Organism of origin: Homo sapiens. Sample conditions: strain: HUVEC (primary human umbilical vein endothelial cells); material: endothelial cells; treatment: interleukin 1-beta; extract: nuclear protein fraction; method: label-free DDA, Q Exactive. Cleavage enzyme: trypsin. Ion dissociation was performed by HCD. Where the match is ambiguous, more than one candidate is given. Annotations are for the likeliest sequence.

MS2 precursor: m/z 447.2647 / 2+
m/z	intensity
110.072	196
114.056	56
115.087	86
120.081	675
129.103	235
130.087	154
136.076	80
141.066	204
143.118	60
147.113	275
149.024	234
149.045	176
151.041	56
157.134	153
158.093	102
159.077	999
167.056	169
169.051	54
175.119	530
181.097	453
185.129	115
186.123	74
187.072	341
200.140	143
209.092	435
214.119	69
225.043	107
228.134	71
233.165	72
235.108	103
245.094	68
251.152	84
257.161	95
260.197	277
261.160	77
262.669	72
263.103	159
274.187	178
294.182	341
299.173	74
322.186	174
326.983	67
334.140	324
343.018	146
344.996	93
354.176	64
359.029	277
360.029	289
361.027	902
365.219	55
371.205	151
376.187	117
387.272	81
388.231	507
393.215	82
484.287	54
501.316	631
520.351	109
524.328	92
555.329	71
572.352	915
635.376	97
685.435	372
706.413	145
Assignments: 158.093 (y1-NH3), 175.119 (y1), 181.097 (a2), 209.092 (b2), 257.161 (y2-NH3), 274.187 (y2), 294.182 (a3), 299.173 (int. ALN), 365.219 (a4), 371.205 (y3-NH3), 376.187 (b4-NH3), 388.231 (y3), 393.215 (b4), 484.287 (y4-NH3), 501.316 (y4), 555.329 (y5-NH3), 572.352 (y5), 685.435 (y6)
Sequence: [Gln->pyro-Glu]-QPIALNVR - near certain, 99%
PTMs: cyclisation to pyroglutamate on the N-terminus
Error: +2.0 ppm
Bond coverage: 6 of 7
From protein: Protein virilizer homolog (VIRMA, Q69YN4)
Organism: Homo sapiens
Precursor neutral mass: 892.515 Da
Order taken from the database: Q1-P2